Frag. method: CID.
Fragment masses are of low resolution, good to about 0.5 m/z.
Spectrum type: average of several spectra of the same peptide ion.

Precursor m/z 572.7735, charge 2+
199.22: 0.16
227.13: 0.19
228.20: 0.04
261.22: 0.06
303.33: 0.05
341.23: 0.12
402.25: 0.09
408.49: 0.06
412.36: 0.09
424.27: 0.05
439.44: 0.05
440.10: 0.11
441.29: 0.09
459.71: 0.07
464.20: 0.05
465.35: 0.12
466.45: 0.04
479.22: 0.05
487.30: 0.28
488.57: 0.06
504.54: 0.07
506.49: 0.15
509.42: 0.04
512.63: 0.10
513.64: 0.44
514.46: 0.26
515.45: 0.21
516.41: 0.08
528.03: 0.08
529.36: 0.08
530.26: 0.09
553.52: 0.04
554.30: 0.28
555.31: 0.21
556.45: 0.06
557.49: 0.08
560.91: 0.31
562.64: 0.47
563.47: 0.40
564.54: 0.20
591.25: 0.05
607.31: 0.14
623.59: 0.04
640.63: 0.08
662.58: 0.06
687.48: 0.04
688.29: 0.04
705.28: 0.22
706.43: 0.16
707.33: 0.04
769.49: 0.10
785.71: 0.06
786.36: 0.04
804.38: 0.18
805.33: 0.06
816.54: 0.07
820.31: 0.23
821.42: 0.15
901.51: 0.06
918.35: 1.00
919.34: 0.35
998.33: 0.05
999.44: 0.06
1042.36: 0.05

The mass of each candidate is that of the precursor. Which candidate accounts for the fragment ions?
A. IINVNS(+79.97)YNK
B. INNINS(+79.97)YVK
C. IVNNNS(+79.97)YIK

Answer: A (IINVNS(+79.97)YNK).

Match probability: 98%
Annotated peaks: 918.35 y7 | 919.34 y7+i | 554.30 b5 | 820.31 y7-H3PO4 | 705.28 y5 | 227.13 b2 | 804.38 y6 | 199.22 a2 | 821.42 y7-H3PO4+i | 607.31 y5-H3PO4 | 341.23 b3 | 459.71 y7^2 | 805.33 y6+i | 261.22 y2 | 591.25 y4 | 998.33 b8 | 424.27 y3 | 688.29 y5-NH3 | 786.36 b7-H3PO4